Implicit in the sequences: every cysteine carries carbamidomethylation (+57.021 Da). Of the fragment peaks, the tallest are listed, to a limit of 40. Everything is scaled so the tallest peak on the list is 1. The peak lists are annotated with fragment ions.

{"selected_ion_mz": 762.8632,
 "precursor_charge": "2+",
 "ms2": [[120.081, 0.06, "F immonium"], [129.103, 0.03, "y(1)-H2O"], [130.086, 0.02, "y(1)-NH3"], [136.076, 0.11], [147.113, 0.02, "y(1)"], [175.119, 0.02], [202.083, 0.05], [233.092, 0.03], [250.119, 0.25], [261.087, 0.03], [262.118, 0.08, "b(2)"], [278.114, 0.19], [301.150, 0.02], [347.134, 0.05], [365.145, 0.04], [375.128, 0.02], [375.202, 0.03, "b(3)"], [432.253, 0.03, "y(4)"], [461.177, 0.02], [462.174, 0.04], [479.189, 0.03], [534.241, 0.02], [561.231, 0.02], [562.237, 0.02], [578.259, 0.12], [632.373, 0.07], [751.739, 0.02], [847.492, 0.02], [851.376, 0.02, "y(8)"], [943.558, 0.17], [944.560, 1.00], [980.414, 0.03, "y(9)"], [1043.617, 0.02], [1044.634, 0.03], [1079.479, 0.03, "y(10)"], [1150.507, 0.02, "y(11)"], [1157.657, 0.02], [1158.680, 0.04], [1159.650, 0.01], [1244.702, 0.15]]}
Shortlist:
  FNLAVECGAMDVAK (90%)
Modifications: only the fixed ones
Formula: C65H105N17O21S2
Calculated mass: 1523.7112 Da
Mass error: +0.4 ppm
Explained intensity: 12%
Bonds covered: 7 of 13
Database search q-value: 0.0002
Protein match: Coatomer subunit alpha (Tb04.5D20.570, Q57UT0)
Location: 635-648

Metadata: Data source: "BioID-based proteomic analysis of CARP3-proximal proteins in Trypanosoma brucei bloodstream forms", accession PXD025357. In terms of species, the sample is from Trypanosoma brucei. Recorded for this sample: material: cells; time: bloodstream form. The proteins had been digested by trypsin. The instrument was Q Exactive. Charge deconvolution was applied to those fragments whose charge was readable.